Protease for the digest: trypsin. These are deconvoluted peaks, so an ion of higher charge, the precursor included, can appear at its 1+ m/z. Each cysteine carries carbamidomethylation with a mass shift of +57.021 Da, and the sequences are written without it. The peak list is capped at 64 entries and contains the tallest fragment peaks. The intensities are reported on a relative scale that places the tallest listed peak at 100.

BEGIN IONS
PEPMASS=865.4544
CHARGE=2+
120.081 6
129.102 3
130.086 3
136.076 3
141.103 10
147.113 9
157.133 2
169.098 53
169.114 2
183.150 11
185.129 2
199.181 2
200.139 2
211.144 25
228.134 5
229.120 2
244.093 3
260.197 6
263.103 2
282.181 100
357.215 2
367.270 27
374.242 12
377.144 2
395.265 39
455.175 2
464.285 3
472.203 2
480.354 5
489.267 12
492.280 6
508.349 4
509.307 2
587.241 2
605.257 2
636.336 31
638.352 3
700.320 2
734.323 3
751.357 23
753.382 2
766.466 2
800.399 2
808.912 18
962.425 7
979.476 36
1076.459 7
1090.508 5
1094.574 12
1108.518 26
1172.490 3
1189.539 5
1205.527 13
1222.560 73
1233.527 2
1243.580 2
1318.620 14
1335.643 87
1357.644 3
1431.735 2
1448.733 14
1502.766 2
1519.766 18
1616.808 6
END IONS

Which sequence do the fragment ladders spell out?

The neutral mass is 1728.894 Da for the 2+ precursor at m/z 865.4544.

The y ions, taken from the C-terminus, build up from water plus a proton (19.018):
y1 147.113: +128.095 = K
y2 260.197: +113.084 = L/I
y3 374.242: +114.045 = N
y4 489.267: +115.025 = D
y5 636.336: +147.069 = F
y6 751.357: +115.021 = D
y8 979.476: +228.119 = a gap that fits D + L/I, or E + V (order open)
y9 1108.518: +129.042 = E
y10 1222.560: +114.042 = N
y11 1335.643: +113.083 = L/I
y12 1448.733: +113.090 = L/I
y13 1519.766: +71.033 = A
y14 1616.808: +97.042 = P
Interval from the last y ion to the full peptide (MH+): 113.09 = L/I

b ions, from the N-terminus, starting at a proton (1.007):
b2 211.144: +210.137 = a gap that fits L/I + P (order open)
b3 282.181: +71.037 = A
b4 395.265: +113.084 = L/I
b5 508.349: +113.084 = L/I
b? 1094.574: +586.225 = a gap that this step does not resolve

These steps get as far as LPALLNE<228.119>DFDNLK, leaving the gaps open. Each L may be isoleucine.

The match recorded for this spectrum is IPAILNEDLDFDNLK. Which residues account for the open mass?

228.119 Da is DL, whose residues add up to 228.111.
Total: 1728.893 Da calculated, 1728.894 Da from the precursor.

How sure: 0.99
Annotation: b3 (282.181), y11 (1335.643), y10 (1222.560), internal-PA (169.098), b4 (395.265), y8 (979.476), y5 (636.336), a4 (367.270), y9 (1108.518), b2 (211.144), y6 (751.357), y13 (1519.766), y14 2+ (808.912), y12 (1448.733), y11-NH3 (1318.620), y10-NH3 (1205.527), y3 (374.242), b10 (1094.574), y4 (489.267), a2 (183.150), internal-PA-CO (141.103), y1 (147.113), y2 (260.197), immonium F (120.081), y14 (1616.808), internal-LN (228.134), y9-H2O (1090.508), a5 (480.354), b5 (508.349), y1-NH3 (130.086), internal-NE (244.093), y1-H2O (129.102), internal-PAILNE (638.352), y3-NH3 (357.215), internal-DF (263.103), internal-PAILN (509.307), internal-LNED (472.203), internal-FDN (377.144), internal-AI (185.129), internal-LN-CO (200.139), y14-NH3 2+ (800.399), internal-AI-CO (157.133), internal-DL (229.120)